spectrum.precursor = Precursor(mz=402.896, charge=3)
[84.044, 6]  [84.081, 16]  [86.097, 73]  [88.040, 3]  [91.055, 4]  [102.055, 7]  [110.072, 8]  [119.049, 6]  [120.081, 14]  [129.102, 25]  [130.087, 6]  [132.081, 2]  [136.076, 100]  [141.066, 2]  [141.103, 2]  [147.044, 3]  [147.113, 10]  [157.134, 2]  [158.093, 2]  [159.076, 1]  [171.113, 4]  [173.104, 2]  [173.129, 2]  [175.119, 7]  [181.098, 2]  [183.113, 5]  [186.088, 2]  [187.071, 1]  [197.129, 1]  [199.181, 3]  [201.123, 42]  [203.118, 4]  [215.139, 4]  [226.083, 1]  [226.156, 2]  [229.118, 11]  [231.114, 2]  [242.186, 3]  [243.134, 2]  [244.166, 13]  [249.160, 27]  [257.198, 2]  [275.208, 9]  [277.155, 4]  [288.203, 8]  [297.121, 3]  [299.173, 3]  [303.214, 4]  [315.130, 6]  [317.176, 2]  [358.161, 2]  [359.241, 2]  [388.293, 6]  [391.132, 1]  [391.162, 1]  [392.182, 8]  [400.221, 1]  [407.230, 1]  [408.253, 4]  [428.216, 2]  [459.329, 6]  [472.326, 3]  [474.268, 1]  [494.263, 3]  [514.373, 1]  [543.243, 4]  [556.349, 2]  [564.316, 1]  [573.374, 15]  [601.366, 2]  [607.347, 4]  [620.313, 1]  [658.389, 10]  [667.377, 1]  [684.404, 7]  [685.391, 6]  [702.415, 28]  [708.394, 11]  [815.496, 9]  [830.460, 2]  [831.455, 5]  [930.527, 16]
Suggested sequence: YLDLENALKK, firm
Modifications: none; Calculated mass: 1205.6656 Da; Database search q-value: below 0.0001
Explained peaks: y1 = 147.113, y2 = 275.208, y3 = 388.293, y4 = 459.329, y5 = 573.374, y6 = 702.415, y7 = 815.496, y7^2 = 408.253, y8 = 930.527, b2 = 277.155, b3 = 392.182, y1-H2O = 129.102, y1-NH3 = 130.087, y2-H2O = 257.198, y5-NH3 = 556.349, y6-H2O = 684.404, y6-NH3 = 685.391, a2 = 249.160, internal-NA-CO = 158.093, internal-NA = 186.088, internal-LD-CO = 201.123, internal-LE-CO = 215.139, internal-LD = 229.118, internal-LK = 242.186, internal-LE = 243.134, internal-ENA-H2O = 297.121, internal-NAL = 299.173, internal-ENA = 315.130, internal-DLE = 358.161, internal-LENA = 428.216, imm E-H2O = 84.044, imm K-NH3 = 84.081, imm L/I = 86.097, imm D = 88.040, imm E = 102.055, imm Y = 136.076

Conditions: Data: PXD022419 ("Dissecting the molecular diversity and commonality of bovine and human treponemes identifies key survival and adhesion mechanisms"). Sample details: organism: Treponema phagedenis; material: cell pellet. enzyme=trypsin. Analysis was carried out on Q Exactive.